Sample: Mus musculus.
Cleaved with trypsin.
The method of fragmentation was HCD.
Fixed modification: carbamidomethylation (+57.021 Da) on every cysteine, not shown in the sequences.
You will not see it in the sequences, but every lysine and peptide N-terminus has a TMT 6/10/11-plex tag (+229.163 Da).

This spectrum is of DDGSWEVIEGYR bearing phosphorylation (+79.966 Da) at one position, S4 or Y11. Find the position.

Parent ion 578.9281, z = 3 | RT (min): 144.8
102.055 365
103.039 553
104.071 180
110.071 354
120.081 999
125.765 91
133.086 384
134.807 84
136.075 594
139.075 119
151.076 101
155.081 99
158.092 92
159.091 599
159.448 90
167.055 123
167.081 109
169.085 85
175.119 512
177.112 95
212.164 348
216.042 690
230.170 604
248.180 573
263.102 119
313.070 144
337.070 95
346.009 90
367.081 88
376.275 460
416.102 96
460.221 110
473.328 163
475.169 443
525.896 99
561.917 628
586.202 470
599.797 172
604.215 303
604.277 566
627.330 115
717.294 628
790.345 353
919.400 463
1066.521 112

Assigned site Y11: DDGSWEVIEGY[Phospho]R. The site that agrees with b4+ at 604.277, y5+ at 717.294 and b6+ at 919.400 is Y11 and not S4.

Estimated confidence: 99%
Fragment assignments:
* 102.055 = imm E
* 136.075 = imm Y
* 158.092 = y1-NH3+
* 159.091 = imm W
* 175.119 = y1+
* 216.042 = imm Y(ph)
* 230.170 = intact tag
* 460.221 = b2+
* 475.169 = y3+
* 586.202 = y4-H2O+
* 604.215 = y4+
* 604.277 = b4+
* 717.294 = y5+
* 790.345 = b5+
* 919.400 = b6+